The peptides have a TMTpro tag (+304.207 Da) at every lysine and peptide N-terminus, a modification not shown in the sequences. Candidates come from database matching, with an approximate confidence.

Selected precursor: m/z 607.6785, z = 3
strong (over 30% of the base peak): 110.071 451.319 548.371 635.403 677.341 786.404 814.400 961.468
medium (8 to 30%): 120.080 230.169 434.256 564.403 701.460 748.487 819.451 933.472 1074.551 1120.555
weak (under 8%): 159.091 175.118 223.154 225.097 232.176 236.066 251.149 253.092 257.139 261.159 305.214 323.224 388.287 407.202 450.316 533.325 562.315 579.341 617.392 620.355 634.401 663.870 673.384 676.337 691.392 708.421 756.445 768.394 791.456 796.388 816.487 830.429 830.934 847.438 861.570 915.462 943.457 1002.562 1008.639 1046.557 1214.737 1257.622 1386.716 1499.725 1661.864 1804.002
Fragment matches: y1+ +K at 451.319 | y2+ +L at 564.403 | y3+ +H at 701.460 | y4+ +D at 816.487 | y5+ +W at 1002.562 | b1+ +E at 434.256 | b2+ +V at 533.325 | b3+ +S at 620.355 | b4+ +A at 691.392 | b5+ +Q at 819.451 | b7+ +WD at 1120.555 | b8+ +H at 1257.622 | b4-H2O+ at 673.384 | b9-NH3++ at 677.341 | a5+ at 791.456 | H immonium at 110.071 | W immonium at 159.091 | whole tag at 305.214
Best candidate: EVSAQWDHLK [99%]
Formula: C70[13C]14H131N17[15N]4O23; Precursor error: +3.2 ppm; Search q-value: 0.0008; Protein's organism: Mus musculus

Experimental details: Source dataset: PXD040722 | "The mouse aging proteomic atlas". This sample is of Mus musculus origin. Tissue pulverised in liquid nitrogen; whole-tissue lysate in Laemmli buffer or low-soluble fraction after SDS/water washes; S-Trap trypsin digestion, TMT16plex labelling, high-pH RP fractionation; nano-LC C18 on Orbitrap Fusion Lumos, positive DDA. Recorded for this sample: strain: C57BL/6J; genotype: wild type; mixed in run: ages 6, 15, 24 and 30 months. The protease used was trypsin. The data come from Orbitrap Fusion Lumos.